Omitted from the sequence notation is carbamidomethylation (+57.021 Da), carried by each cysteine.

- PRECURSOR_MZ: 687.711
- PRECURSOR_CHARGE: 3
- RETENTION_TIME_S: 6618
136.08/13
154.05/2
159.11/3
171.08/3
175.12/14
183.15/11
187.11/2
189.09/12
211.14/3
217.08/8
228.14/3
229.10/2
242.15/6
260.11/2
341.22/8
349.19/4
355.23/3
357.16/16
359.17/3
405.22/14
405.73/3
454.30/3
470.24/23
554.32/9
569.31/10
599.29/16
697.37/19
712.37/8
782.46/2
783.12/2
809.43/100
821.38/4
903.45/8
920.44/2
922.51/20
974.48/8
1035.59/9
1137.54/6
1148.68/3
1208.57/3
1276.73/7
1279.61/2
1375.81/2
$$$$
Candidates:
- SEPMQLVQLIIPIESAHR, near certain, 99%
Elemental formula: C91H153N25O27S
Theoretical neutral mass: 2060.1088 Da
Explained intensity: 81%
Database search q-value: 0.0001
Protein: V-type proton ATPase subunit a (KK1_021880, A0A151TMK3)
Position in protein: 18-35
Measured neutral mass: 2060.111 Da
Order taken from the database: S1-E2, P3-L6, S15-H17
Fragment assignments: y1 at 175.12, int(IP-CO) at 183.15, a2 at 189.09, int(IP) at 211.14, b2 at 217.08, int(VQ) at 228.14, int(PM) at 229.10, int(QL) at 242.15, int(MQ) at 260.11, int(QLV) at 341.22, int(QLI) at 355.23, int(PMQ) at 357.16, y7^2 at 405.22, int(LVQL) at 454.30, y4 at 470.24, int(PMQLV) at 569.31, y5 at 599.29, int(PMQLVQ) at 697.37, y6 at 712.37, y7 at 809.43, y8 at 922.51, y9 at 1035.59, y10 at 1148.68, y11 at 1276.73, y12 at 1375.81

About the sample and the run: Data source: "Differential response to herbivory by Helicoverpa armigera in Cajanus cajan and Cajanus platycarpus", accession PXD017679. The material is from Cajanus cajan. Recorded for this sample: material: leaf. Enzyme used for proteolysis: trypsin. MS used: Q Exactive HF.